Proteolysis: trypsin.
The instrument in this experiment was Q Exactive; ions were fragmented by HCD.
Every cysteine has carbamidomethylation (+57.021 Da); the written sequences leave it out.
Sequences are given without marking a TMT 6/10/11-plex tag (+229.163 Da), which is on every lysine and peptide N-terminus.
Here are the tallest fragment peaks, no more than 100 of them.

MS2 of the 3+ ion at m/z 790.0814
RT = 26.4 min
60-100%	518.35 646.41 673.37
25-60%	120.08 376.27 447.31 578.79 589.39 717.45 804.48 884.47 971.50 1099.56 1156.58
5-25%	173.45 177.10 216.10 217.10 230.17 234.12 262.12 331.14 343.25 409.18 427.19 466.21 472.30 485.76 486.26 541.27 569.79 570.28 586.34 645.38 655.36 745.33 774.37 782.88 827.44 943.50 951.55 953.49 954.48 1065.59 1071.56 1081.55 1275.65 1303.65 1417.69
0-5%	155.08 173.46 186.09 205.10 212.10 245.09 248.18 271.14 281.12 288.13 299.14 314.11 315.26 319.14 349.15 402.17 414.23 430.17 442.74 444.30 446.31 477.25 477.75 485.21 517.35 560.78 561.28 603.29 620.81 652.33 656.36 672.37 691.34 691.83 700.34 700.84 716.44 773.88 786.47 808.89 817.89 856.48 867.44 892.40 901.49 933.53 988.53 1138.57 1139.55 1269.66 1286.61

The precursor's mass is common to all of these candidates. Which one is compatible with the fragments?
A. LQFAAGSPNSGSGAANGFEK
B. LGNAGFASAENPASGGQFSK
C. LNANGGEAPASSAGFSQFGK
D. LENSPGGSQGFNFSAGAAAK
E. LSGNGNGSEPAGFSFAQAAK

D: LENSPGGSQGFNFSAGAAAK. For the b and y ions, the match counts are 2 for A, 2 for B, 2 for C, 20 for D and 8 for E.

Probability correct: 0.99
Matched peaks:
120.08  Imm-F
155.08  int. PG
177.10  int. GF-28
186.09  int. QG
205.10  int. GF
212.10  int. PGG
216.10  int. SQ
230.17  intact tag
234.12  int. FN-28
262.12  int. FN
271.14  int. AGAA
281.12  int. NSP-18
299.14  int. NSP
315.26  a1
319.14  int. GFN
331.14  int. NFS-18
343.25  b1
349.15  int. NFS
376.27  y1
427.19  int. PGGSQ
444.30  a2
447.31  y2
466.21  int. GFNF
472.30  b2
518.35  y3
586.34  b3
589.39  y4
645.38  a4
646.41  y5
655.36  b4-18
673.37  b4
717.45  y6
786.47  y7-18
804.48  y7
827.44  b6
856.48  a7
867.44  b7-17
884.47  b7
933.53  y8-18
943.50  a8
951.55  y8
953.49  b8-18
971.50  b8
1065.59  y9
1071.56  a9
1081.55  b9-18
1099.56  b9
1138.57  b10-18
1139.55  b10-17
1156.58  b10
1275.65  a11
1286.61  b11-17
1303.65  b11
1417.69  b12